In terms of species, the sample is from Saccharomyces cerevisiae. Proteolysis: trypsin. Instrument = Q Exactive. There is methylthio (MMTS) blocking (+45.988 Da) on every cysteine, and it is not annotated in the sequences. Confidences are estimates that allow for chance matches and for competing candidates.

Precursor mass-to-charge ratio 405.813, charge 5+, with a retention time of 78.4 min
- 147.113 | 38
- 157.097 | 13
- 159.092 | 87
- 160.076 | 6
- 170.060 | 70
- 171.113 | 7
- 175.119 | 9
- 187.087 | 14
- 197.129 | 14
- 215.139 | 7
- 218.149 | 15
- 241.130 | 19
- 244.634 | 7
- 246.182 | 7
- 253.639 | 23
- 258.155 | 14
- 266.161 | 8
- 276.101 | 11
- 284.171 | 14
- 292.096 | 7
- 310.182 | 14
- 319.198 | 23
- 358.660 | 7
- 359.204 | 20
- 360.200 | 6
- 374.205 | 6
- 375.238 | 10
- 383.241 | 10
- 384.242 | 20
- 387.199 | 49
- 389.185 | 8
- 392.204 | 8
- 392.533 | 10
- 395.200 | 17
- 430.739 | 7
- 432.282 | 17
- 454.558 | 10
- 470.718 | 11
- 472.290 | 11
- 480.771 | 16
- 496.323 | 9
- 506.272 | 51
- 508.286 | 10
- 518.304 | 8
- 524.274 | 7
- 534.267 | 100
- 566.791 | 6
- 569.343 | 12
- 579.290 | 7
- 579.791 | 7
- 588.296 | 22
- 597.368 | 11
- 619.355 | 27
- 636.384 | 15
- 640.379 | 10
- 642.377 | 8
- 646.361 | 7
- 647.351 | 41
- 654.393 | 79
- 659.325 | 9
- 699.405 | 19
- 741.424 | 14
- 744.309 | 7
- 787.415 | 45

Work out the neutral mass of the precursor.
2024.029 Da, found by subtracting 1.00728 from the m/z and multiplying the difference by 5.

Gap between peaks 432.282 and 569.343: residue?
The gap comes to 137.061. The residue that fits is histidine (H), residue mass 137.059.

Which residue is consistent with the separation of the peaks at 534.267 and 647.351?
Observed difference: 113.084. Matching residue: leucine or isoleucine (L/I). Residue mass: 113.084.

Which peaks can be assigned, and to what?
b4 (534.267), W immonium (159.092), a4 (506.272), b3 (387.199), b5 (647.351), y1 (147.113), a5 (619.355), y3 (319.198), y11-NH3 2+ (588.296), a3 (359.204), b2-NH3 (241.130), y4 (432.282), y2 (218.149), y7 (741.424), b2 (258.155), int. LT-H2O (197.129), y5 (569.343), y6 (640.379), y8-H2O 2+ (430.739), int. LT (215.139)

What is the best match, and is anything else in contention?
TREFLWQEGHTAHLTAK - secure

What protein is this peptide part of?
Putative proline--tRNA ligase YHR020W (YHR020W, P38708), residues 335 to 351.